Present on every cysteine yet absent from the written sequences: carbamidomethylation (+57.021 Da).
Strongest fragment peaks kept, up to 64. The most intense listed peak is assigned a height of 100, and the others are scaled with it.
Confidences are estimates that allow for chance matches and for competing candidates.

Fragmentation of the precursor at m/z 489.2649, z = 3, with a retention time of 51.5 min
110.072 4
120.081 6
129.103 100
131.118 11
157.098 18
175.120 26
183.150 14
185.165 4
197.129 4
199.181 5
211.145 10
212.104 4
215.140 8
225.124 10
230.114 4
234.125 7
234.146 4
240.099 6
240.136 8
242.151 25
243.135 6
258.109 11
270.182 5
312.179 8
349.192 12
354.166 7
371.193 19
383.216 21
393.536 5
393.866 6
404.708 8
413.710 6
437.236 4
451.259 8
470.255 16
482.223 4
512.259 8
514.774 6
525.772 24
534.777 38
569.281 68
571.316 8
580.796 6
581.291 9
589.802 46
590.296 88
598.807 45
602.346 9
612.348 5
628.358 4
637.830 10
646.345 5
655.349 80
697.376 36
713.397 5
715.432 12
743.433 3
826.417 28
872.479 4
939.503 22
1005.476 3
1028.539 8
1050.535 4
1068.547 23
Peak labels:
* 175.120 = y1 +R
* 312.179 = y2 +H
* 383.216 = y3 +A
* 512.259 = y4 +E
* 569.281 = y5 +G
* 697.376 = y6 +K
* 349.192 = y6(2+)
* 826.417 = y7 +E
* 413.710 = y7(2+)
* 939.503 = y8 +L
* 470.255 = y8(2+)
* 1068.547 = y9 +E
* 534.777 = y9(2+)
* 598.807 = y10(2+) +Q
* 655.349 = y11(2+) +I
* 437.236 = y11(3+)
* 157.098 = b2 +GV
* 270.182 = b3 +I
* 646.345 = b12(2+)
* 404.708 = y7-H2O(2+)
* 1050.535 = y9-H2O
* 525.772 = y9-H2O(2+)
* 589.802 = y10-H2O(2+)
* 590.296 = y10-NH3(2+)
* 637.830 = b12-NH3(2+)
* 129.103 = a2
* 215.140 = internal EL-CO
* 225.124 = internal EL-H2O
* 230.114 = internal QE-CO
* 240.099 = internal QE-H2O
* 242.151 = internal IQ
* 243.135 = internal EL
* 258.109 = internal QE
* 371.193 = internal IQE
* 110.072 = imm. H
ID: GVIQELEKGEAHR
Reliability: 99%
Elemental formula: C62H104N20O21
Calculated mass: 1464.7685 Da
Mass error: +3.0 ppm
Matched intensity: 82%
Backbone bonds with an ion: 11 of 12
Protein's organism: Homo sapiens
Precursor neutral mass: 1464.773 Da
Residues whose order the peaks leave open: G1-V2

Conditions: Taxon: Homo sapiens. Ion dissociation was performed by HCD.